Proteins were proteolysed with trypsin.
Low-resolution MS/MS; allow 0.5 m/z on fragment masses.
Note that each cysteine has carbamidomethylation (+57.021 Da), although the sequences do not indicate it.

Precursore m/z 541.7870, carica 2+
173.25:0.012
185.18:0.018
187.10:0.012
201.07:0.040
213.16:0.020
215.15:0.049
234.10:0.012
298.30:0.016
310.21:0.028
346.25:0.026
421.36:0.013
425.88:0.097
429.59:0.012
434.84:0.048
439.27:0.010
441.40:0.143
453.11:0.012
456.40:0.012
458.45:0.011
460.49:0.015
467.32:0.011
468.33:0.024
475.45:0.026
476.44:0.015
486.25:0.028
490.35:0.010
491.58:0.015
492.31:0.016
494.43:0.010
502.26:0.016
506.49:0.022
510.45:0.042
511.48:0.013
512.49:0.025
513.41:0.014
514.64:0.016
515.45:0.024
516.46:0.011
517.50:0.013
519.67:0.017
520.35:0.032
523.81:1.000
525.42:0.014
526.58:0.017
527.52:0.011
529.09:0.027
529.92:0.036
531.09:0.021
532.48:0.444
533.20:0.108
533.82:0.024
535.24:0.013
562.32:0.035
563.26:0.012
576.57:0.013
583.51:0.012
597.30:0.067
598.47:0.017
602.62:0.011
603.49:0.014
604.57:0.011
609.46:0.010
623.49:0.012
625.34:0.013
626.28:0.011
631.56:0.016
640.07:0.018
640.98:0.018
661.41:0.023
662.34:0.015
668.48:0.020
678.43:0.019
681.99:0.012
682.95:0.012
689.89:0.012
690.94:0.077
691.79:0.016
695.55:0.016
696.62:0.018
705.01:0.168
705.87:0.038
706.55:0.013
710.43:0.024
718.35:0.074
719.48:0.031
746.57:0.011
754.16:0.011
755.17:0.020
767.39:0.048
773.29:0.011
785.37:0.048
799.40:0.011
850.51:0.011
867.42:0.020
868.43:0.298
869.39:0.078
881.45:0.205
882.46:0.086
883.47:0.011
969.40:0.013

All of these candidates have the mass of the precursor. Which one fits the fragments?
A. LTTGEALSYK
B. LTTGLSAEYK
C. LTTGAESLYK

Candidate B: LTTGLSAEYK. Matches among the b and y ions: 10 for A, 12 for B and 9 for C.

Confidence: 0.90
Matched peaks: b2 = 215.15, y2 = 310.21, y8-H2O++ = 425.88, y8++ = 434.84, b5-H2O = 468.33, b5 = 486.25, parent-H2O++ = 532.48, y5 = 597.30, y5 iso1 = 598.47, y6 = 710.43, y7 = 767.39, y8 = 868.43, y8 iso1 = 869.39